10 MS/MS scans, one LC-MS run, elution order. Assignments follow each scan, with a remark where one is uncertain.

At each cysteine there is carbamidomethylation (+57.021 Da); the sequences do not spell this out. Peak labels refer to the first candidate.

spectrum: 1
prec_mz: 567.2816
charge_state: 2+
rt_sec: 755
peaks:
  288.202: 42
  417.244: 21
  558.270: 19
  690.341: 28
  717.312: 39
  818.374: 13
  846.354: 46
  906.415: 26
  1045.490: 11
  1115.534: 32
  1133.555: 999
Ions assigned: {"288.202": "y2", "417.244": "y3", "690.341": "y6", "906.415": "y8", "717.312": "b7", "846.354": "b8", "1045.490": "y9-NH3", "558.270": "parent-H2O^2", "1133.555": "parent"}
Hits:
* ARSEGTDEIR, strong, 90%
From protein: TetR-family transcriptional regulator (CCNA_02161, A0A0H3C9Q1)
Protein positions: 132-141

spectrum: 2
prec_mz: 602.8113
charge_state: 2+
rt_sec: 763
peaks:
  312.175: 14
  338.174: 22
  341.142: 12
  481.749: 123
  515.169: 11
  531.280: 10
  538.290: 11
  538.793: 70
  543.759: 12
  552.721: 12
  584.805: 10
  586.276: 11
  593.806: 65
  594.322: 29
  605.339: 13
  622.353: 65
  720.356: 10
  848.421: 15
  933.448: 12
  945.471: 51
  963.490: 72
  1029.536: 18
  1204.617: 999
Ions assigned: {"622.353": "y5", "481.749": "y8^2", "538.290": "y9^2", "933.448": "b8", "720.356": "y6-NH3", "848.421": "y7-NH3", "945.471": "y8-NH3", "593.806": "parent-H2O^2", "1204.617": "parent"}
Hits:
* ELPQDGHRPR, strong, 90%
From protein: Urea carboxylase (CCNA_01905, A0A0H3C9E1)
Protein positions: 786-795

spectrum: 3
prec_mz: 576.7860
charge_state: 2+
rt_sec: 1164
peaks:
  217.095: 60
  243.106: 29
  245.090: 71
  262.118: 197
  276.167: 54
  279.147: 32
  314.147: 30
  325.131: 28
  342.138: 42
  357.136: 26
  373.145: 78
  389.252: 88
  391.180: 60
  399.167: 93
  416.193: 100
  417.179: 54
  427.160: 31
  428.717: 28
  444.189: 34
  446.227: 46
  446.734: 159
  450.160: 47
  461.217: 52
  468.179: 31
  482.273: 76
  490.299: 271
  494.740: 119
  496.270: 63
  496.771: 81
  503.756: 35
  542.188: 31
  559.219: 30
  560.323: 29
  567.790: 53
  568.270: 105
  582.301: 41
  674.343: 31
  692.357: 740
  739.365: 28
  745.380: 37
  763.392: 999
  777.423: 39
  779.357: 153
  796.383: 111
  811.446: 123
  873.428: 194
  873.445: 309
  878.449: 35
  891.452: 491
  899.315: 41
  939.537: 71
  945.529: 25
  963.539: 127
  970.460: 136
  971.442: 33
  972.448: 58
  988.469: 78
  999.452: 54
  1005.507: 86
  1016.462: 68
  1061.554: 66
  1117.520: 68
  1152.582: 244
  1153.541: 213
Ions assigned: {"276.167": "y2", "389.252": "y3", "490.299": "y4", "692.357": "y6", "763.392": "y7", "891.452": "y8", "446.227": "y8^2", "1005.507": "y9", "262.118": "b2", "461.217": "b4", "674.343": "y6-H2O", "745.380": "y7-H2O", "873.445": "y8-H2O", "988.469": "y9-NH3", "494.740": "y9-NH3^2", "245.090": "b2-NH3", "373.145": "b3-NH3", "444.189": "b4-NH3", "559.219": "b5-NH3", "567.790": "parent-H2O^2", "568.270": "parent-NH3^2", "314.147": "int(NQA)"}
Hits:
* FNQADSTITR, very strong, 99%
From protein: Sensory/regulatory protein RpfC (CCNA_02752, A0A0H3CD08)
Protein positions: 497-506

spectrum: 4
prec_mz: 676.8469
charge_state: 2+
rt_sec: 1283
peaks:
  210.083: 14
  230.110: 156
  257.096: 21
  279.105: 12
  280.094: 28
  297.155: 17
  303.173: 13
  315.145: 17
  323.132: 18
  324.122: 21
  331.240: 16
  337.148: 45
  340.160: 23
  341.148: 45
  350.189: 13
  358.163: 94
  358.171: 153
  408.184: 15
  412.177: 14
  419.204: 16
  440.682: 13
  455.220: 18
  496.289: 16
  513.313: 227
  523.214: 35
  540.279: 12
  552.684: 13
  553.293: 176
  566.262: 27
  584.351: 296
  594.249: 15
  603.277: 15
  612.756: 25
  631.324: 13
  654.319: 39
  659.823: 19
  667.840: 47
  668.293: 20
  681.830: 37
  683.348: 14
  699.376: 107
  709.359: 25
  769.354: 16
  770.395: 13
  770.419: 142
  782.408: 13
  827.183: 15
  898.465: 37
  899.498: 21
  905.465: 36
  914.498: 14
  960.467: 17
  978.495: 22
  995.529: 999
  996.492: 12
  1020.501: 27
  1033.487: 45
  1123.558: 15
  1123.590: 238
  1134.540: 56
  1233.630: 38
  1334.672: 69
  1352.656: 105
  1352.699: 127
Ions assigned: {"303.173": "y3", "513.313": "y5", "584.351": "y6", "699.376": "y7", "350.189": "y7^2", "770.419": "y8", "898.465": "y9", "995.529": "y10", "1123.590": "y11", "230.110": "b2", "358.171": "b3", "455.220": "b4", "654.319": "b6", "769.354": "b7", "496.289": "y5-NH3", "978.495": "y10-NH3", "553.293": "y11-H2O^2", "1233.630": "y12-H2O", "340.160": "b3-H2O", "341.148": "b3-NH3", "566.262": "b5-NH3", "1033.487": "b10-NH3", "667.840": "parent-H2O^2", "297.155": "int(PQA)"}
Hits:
* TQQPQADAPLAGR, very strong, 99%
From protein: D-alanine--D-alanine ligase (ddl, Q9A5A9)
Protein positions: 2-14

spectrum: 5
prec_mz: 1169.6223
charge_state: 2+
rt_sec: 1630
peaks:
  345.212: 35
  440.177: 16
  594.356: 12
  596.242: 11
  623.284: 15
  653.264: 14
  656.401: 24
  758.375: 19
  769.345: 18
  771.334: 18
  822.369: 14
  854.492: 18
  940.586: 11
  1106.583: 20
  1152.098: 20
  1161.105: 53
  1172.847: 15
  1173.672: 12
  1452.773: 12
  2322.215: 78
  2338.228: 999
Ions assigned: {"345.212": "y3", "656.401": "y6", "854.492": "y17^2", "440.177": "b4-NH3", "769.345": "b8-H2O", "1161.105": "parent-NH3^2", "2338.228": "parent"}
Hits:
* QEQASSGVVINGTEPGKPITPTK, weak, 60%

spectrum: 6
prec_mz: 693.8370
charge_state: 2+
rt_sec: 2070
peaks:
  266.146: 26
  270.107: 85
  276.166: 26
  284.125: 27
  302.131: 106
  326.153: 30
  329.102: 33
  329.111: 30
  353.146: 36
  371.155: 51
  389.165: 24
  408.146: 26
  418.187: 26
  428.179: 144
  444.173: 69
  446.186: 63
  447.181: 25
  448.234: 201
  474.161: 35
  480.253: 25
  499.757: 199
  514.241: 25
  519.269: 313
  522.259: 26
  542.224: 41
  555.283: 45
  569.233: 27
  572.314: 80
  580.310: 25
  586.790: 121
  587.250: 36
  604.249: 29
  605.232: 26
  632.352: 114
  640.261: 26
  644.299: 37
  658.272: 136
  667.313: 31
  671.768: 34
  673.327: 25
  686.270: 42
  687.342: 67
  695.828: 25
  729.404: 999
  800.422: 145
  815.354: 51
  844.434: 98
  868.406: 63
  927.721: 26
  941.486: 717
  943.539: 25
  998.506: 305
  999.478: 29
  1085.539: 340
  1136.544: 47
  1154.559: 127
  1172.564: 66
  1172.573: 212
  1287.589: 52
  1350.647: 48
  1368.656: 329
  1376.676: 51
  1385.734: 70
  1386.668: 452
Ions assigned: {"448.234": "y3", "519.269": "y4", "632.352": "y5", "729.404": "y6", "844.434": "y7", "941.486": "y8", "998.506": "y9", "499.757": "y9^2", "1085.539": "y10", "1172.573": "y11", "586.790": "y11^2", "1287.589": "y12", "644.299": "y12^2", "302.131": "b3", "389.165": "b4", "446.186": "b5", "658.272": "b7", "868.406": "b9", "1154.559": "y11-H2O", "284.125": "b3-H2O", "371.155": "b4-H2O", "428.179": "b5-H2O", "640.261": "b7-H2O", "1386.668": "parent", "270.107": "int(GPD)"}
Hits:
* VDSSGPDPLACIR, very strong, 99%
From protein: Alpha2 macroglobulin domain-containing extracellular protein (CCNA_03686, A0A0H3CDR9)
Protein positions: 113-125

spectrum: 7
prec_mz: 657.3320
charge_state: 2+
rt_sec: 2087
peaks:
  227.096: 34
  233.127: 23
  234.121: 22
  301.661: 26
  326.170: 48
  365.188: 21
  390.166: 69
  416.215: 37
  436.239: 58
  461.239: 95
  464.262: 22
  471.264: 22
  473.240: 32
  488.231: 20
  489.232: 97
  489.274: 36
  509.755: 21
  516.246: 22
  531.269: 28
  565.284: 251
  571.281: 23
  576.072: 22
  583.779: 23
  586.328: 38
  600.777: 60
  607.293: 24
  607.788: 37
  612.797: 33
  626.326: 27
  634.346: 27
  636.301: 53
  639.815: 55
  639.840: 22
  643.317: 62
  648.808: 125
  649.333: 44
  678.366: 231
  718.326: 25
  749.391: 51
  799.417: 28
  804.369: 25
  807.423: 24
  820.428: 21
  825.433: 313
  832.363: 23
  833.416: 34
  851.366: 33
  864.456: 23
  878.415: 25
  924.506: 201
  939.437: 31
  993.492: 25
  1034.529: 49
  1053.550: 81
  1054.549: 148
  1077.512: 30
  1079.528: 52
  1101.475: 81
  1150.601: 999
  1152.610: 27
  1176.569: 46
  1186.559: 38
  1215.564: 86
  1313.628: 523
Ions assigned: {"436.239": "y4", "565.284": "y5", "678.366": "y6", "825.433": "y7", "924.506": "y8", "1053.550": "y9", "1150.601": "y10", "390.166": "b3", "489.232": "b4", "636.301": "b5", "749.391": "b6", "878.415": "b7", "807.423": "y7-H2O", "233.127": "a2", "461.239": "a4", "326.170": "int(PEV)", "473.240": "int(PEVF)", "489.274": "int(EVFI)"}
Hits:
* YPEVFIETSTK, very strong, 99%
From protein: Serine protease, peptidase family S9A (CCNA_03802, A0A0H3CD87)
Protein positions: 649-659

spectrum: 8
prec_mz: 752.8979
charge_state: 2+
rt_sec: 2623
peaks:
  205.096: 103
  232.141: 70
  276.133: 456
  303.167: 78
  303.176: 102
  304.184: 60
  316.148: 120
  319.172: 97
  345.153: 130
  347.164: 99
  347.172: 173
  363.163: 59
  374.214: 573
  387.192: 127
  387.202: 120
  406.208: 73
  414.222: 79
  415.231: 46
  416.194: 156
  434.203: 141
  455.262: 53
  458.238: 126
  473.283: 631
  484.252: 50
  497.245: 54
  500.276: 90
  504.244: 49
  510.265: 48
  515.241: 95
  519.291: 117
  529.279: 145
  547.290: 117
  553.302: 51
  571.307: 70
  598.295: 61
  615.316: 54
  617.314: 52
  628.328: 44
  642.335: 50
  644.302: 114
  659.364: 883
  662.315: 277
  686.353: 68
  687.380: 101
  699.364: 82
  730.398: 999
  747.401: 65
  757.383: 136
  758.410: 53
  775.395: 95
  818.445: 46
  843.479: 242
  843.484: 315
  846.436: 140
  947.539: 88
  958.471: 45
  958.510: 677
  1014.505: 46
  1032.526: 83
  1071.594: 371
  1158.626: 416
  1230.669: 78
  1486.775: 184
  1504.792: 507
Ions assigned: {"232.141": "y2", "303.176": "y3", "374.214": "y4", "473.283": "y5", "659.364": "y6", "730.398": "y7", "843.484": "y8", "958.510": "y9", "1071.594": "y10", "1158.626": "y11", "205.096": "b2", "276.133": "b3", "347.172": "b4", "434.203": "b5", "547.290": "b6", "662.315": "b7", "775.395": "b8", "846.436": "b9", "1032.526": "b10", "642.335": "y6-NH3", "571.307": "y11-NH3^2", "416.194": "b5-H2O", "529.279": "b6-H2O", "644.302": "b7-H2O", "757.383": "b8-H2O", "1014.505": "b10-H2O", "406.208": "a5", "519.291": "a6", "747.401": "a8", "818.445": "a9", "1504.792": "parent", "316.148": "int(SLD)"}
Hits:
* FGAASLDLAWVAAGR, very strong, 99%
From protein: Inositol-1-monophosphatase (suhB, Q9A3D5)
Protein positions: 180-194

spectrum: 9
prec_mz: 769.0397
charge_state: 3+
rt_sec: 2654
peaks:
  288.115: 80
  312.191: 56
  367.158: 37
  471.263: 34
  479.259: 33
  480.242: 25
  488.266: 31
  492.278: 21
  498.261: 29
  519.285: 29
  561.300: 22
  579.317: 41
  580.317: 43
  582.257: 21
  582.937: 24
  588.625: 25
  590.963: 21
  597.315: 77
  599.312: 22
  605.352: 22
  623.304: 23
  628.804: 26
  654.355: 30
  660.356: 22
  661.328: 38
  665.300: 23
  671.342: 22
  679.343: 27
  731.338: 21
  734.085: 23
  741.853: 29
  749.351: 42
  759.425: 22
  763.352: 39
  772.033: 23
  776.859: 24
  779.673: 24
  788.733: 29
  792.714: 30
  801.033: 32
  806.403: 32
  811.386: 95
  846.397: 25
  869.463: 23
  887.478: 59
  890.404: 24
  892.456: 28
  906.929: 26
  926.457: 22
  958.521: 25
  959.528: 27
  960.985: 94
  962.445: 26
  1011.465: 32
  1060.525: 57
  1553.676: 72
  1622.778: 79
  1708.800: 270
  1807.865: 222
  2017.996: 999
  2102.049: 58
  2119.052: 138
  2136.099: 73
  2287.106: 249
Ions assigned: {"479.259": "y5", "679.343": "y7", "623.304": "y12^2", "776.859": "y14^2", "1708.800": "y16", "1807.865": "y17", "960.985": "y18^2", "2017.996": "y19", "2119.052": "y20", "288.115": "b3", "498.261": "b5", "597.315": "b6", "654.355": "b7", "1060.525": "b10", "661.328": "y7-H2O", "846.397": "y16-NH3^2", "2102.049": "y20-NH3", "367.158": "b4-H2O", "480.242": "b5-H2O", "579.317": "b6-H2O", "763.352": "parent-NH3^3", "312.191": "int(TPL)"}
Hits:
* GETPLVGVCFGHQIMAEAFGGK, strong, 90%
From protein: Type 1 glutamine amidotransferase (GATase1) domain protein (CCNA_00414, A0A0H3C3K7)
Protein positions: 84-105

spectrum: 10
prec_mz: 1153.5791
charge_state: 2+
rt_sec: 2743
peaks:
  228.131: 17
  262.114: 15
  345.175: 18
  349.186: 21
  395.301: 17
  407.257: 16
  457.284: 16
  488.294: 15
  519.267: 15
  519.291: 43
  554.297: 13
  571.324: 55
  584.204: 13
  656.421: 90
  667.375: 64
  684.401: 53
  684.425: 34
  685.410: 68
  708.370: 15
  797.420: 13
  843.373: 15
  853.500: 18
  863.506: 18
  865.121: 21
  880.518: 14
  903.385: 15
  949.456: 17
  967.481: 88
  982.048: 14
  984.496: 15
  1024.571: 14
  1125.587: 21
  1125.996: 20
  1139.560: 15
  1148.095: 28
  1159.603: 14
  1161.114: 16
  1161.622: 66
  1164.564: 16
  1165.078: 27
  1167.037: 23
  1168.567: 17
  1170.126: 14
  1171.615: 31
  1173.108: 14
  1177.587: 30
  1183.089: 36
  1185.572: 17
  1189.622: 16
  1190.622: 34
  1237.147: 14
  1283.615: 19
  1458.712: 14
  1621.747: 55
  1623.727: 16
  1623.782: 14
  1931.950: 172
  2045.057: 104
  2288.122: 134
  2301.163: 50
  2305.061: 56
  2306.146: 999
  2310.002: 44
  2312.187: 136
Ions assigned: {"349.186": "y3", "519.291": "y5", "1931.950": "y19", "2045.057": "y20", "262.114": "b2", "571.324": "b5", "684.401": "b6", "1171.615": "b11", "554.297": "b5-NH3", "667.375": "b6-NH3", "2306.146": "parent"}
Hits:
* FNLPVLPAGDFPVMSSDGLSSR, strong, 90%
From protein: Beta sliding clamp (dnaN, B8GXP6)
Protein positions: 107-128

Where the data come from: Sample origin: Caulobacter vibrioides NA1000. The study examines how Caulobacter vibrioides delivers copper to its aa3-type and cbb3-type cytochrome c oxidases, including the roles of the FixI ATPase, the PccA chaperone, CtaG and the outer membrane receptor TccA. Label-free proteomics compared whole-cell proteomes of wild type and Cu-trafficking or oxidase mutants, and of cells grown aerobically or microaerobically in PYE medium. Sample details: strain: NA1000; material: whole cells. Digested with trypsin. The peptides were measured on timsTOF Pro.